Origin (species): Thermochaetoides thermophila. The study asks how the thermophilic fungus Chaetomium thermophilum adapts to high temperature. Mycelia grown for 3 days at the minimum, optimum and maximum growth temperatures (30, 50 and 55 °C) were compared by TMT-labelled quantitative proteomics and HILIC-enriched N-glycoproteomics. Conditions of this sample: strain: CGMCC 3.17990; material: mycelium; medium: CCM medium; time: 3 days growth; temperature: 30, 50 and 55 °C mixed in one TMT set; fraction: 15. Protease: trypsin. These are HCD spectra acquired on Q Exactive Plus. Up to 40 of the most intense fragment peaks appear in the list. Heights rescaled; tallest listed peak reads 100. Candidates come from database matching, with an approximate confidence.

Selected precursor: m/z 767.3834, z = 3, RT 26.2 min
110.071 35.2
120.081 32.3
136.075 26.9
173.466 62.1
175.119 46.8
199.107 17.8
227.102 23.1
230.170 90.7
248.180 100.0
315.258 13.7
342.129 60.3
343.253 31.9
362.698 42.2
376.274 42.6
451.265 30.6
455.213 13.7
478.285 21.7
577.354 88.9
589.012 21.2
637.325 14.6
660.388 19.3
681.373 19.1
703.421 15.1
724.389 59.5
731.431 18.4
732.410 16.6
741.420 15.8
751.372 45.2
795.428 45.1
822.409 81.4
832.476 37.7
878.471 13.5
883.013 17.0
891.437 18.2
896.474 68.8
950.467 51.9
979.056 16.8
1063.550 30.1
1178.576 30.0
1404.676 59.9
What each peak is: 175.119 -> y1 +R | 451.265 -> y3 +YI | 637.325 -> y5 +AD | 751.372 -> y6 +N | 822.409 -> y7 +A | 950.467 -> y8 +Q | 1063.550 -> y9 +L | 1178.576 -> y10 +D | 1404.676 -> y12 +PE | 478.285 -> b2 +[TMT6plex]-FT | 577.354 -> b3 +V | 724.389 -> b4 +M[Oxidation] | 795.428 -> b5 +A | 896.474 -> b6 +T | 660.388 -> b4-64 | 731.431 -> b5-64 | 832.476 -> b6-64 | 878.471 -> b6-18 | 199.107 -> int TP | 227.102 -> int PE | 342.129 -> int PED | 455.213 -> int PEDL | 120.081 -> immonium F | 136.075 -> immonium Y | 230.170 -> intact tag
Shortlist:
1) [TMT6plex]-FTVM[Oxidation]ATPEDLQANADYIR 99%
Elemental formula: C98[13C]4H159N24[15N]O33S | Backbone bonds with an ion: 13 of 17 | Protein: Acetyl-CoA carboxylase-like protein (CTHT_0021690, G0S3L5) | Residues: 93-110 | Species: Chaetomium thermophilum | Order taken from the database: F1-T2, P7-E8, A14-D15, Y16-I17